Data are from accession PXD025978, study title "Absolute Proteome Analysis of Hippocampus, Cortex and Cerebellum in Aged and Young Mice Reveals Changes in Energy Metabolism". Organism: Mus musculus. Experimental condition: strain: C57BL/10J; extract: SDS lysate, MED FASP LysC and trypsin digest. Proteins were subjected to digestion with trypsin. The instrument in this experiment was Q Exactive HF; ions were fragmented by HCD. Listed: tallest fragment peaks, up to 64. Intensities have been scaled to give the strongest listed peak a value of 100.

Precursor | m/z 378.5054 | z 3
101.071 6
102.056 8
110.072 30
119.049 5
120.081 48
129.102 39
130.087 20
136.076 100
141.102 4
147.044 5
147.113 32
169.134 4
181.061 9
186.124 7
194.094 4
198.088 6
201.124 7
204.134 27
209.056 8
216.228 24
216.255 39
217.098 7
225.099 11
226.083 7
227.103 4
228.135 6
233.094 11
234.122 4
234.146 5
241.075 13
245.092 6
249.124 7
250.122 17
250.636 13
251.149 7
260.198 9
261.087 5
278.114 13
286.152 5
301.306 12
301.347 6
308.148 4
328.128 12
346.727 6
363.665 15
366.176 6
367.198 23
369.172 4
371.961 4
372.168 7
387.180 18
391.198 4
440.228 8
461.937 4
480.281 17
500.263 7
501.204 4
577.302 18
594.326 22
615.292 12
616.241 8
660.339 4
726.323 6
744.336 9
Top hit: QNFEDLHCK, probability 0.99
Molecular formula: C48H72N14O16S
Calculated mass: 1132.4971 Da
Precursor mass error: -2.4 ppm
Intensity explained: 42%
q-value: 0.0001
Organism: Mus musculus
Measured neutral mass: 1132.494 Da
Identified fragments: {"101.07": "a1", "102.06": "Imm-E", "110.07": "Imm-H", "120.08": "Imm-F", "129.10": "y1-H2O", "130.09": "y1-NH3", "147.11": "y1", "194.09": "y3 2+", "225.10": "b2-H2O", "226.08": "b2-NH3", "233.09": "y2-NH3", "250.12": "y2", "250.64": "y4 2+", "308.15": "y5 2+", "363.67": "y6-H2O 2+", "366.18": "internal DLH", "369.17": "y3-H2O", "372.17": "b3-H2O", "387.18": "y3", "500.26": "y4", "501.20": "b4-H2O", "615.29": "y5", "616.24": "b5-H2O", "726.32": "y6-H2O", "744.34": "y6"}